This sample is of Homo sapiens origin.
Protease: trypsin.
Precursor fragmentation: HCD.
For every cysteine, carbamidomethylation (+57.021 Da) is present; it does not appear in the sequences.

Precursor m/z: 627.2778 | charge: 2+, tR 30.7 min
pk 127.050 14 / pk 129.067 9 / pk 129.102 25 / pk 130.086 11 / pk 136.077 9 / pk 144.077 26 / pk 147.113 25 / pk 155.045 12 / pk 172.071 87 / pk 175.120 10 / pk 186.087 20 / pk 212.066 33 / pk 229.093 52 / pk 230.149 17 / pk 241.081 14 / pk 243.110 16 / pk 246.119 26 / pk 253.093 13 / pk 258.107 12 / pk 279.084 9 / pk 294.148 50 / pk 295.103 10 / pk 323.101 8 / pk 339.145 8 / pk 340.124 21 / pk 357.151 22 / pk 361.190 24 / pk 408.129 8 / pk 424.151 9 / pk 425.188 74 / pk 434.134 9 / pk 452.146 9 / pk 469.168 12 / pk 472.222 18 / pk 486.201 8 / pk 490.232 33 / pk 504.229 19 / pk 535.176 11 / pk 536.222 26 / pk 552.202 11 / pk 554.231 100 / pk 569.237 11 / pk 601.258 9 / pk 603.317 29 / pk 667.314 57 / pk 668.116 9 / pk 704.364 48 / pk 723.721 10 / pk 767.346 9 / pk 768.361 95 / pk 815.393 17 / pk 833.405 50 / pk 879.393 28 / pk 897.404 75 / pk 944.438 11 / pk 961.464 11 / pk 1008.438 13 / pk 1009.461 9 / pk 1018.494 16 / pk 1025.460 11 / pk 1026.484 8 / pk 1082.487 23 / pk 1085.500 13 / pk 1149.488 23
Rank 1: NGGQETIEMM[Oxidation]K (95%) or NGGQETIEM[Oxidation]MK (5%)
Precursor error: -1.4 ppm | Explained intensity: 77% | Bonds covered: 9 of 10 | Protein match: Desmocollin-3 (DSC3, Q14574) | Neutral mass: 1252.541 Da | Stretches of unproven order: N1-G2
Fragment assignments under the best match: 129.102 -> y1-18, 130.086 -> y1-17, 144.077 -> a2, 147.113 -> y1, 155.045 -> b2-17, 172.071 -> b2, 186.087 -> int(GQ), 212.066 -> b3-17, 229.093 -> b3, 230.149 -> y2-64, 243.110 -> int(GGQ), 258.107 -> int(QE), 279.084 -> int(MM[Oxidation]), 294.148 -> y2, 340.124 -> b4-17, 357.151 -> b4, 361.190 -> y3-64, 425.188 -> y3, 469.168 -> b5-17, 490.232 -> y4-64, 504.229 -> y8-18(2+), 536.222 -> y4-18, 554.231 -> y4, 603.317 -> y5-64, 667.314 -> y5, 704.364 -> y6-64, 768.361 -> y6, 833.405 -> y7-64, 879.393 -> y7-18, 897.404 -> y7, 961.464 -> y8-64, 1008.438 -> y8-17, 1025.460 -> y8, 1082.487 -> y9